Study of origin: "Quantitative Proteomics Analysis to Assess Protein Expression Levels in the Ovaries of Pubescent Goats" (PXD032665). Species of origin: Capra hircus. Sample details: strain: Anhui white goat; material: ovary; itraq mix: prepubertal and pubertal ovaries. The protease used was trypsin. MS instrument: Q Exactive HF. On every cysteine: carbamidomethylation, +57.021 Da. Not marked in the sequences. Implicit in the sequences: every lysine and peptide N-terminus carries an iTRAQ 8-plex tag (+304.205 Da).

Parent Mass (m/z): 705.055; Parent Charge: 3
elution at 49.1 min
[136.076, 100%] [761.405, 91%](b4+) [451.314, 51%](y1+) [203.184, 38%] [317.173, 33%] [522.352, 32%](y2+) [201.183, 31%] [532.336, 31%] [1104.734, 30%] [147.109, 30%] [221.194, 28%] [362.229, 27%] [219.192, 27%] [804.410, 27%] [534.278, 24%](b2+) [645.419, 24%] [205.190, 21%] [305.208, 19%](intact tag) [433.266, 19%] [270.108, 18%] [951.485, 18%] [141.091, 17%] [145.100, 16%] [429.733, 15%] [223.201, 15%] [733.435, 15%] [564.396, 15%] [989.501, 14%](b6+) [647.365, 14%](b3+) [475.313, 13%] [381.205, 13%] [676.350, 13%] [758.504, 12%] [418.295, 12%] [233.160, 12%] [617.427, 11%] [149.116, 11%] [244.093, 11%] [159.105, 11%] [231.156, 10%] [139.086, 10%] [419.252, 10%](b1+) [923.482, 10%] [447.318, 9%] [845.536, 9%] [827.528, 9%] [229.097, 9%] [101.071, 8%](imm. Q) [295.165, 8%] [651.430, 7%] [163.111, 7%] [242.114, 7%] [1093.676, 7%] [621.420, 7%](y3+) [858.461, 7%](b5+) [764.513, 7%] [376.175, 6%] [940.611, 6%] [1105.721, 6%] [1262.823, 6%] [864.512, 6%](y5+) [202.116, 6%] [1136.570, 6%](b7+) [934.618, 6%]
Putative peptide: NDLNPMFLDQVAK 99%
Modifications: only the fixed ones; Elemental formula: C80[13C]14H153N23[15N]2O27S; Matched intensity: 25%; Backbone bonds with an ion: 11 of 12; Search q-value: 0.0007; Precursor neutral mass: 2112.143 Da; Order taken from the database: D9-Q10